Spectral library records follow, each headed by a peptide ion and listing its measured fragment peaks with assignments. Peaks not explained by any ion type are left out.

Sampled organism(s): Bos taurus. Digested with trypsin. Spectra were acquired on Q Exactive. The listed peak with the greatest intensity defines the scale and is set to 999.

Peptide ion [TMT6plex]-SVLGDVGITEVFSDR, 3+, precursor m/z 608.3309
102.055 76 imm(E)
112.087 38 imm(R-NH3)
120.081 198 imm(F)
143.118 158 internal LG-CO
158.092 79 y1-NH3
171.113 50 internal LG
173.055 46 internal GD
175.119 400 y1
197.129 41 internal IT-H2O
201.123 40 internal EV-CO
203.102 135 internal TE-CO
213.087 38 internal TE-H2O
215.139 45 internal IT
229.118 39 internal EV
230.170 165 tag ion
231.097 258 internal TE
254.150 90 internal GIT-H2O
272.160 49 internal GIT
273.119 57 y2-NH3
290.146 39 y2
317.202 111 b1
330.166 70 internal TEV
360.151 69 y3-NH3
377.178 135 y3
388.275 45 a2
416.271 248 b2
507.220 54 y4-NH3
524.246 357 y4
529.355 188 b3
586.377 98 b4
623.314 348 y5
701.403 999 b5
752.357 196 y6
772.473 33 a6
800.472 186 b6
853.405 466 y7
857.492 718 b7
966.486 42 y8
970.575 52 b8
1023.511 138 y9
Confidence: 0.99